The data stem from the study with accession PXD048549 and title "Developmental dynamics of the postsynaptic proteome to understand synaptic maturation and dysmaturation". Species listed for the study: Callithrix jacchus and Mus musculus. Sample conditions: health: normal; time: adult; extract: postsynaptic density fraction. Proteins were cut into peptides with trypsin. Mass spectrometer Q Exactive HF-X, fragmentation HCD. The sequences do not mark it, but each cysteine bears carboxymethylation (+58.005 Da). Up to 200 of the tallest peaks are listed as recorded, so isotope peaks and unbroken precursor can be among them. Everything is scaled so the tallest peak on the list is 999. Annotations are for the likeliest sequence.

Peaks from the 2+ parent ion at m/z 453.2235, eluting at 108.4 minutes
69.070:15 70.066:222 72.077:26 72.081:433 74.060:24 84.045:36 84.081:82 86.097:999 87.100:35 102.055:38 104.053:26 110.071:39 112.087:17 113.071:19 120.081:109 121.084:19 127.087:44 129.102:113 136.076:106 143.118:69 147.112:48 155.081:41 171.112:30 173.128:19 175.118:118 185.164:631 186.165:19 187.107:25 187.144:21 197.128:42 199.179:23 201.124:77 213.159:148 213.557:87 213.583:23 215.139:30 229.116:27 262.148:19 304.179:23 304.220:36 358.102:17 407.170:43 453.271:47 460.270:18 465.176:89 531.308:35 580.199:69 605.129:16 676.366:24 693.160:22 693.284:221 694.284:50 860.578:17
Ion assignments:
175.118: y1 +R
465.176: y3 +CE
580.199: y4 +D
693.284: y5 +L
213.159: b2 +VI
185.164: a2
201.124: internal LD-28
229.116: internal LD
72.081: imm. V
84.045: imm. E-18
86.097: imm. L/I
102.055: imm. E
112.087: imm. R-17
87.100: imm. L/I M+1
694.284: y5 M+1
Possible peptides:
- VILDCER - strong, 95%
Modifications: only the fixed ones | Formula: C37H64N10O14S | Precursor mass error: +0.0 ppm | Matched intensity: 65%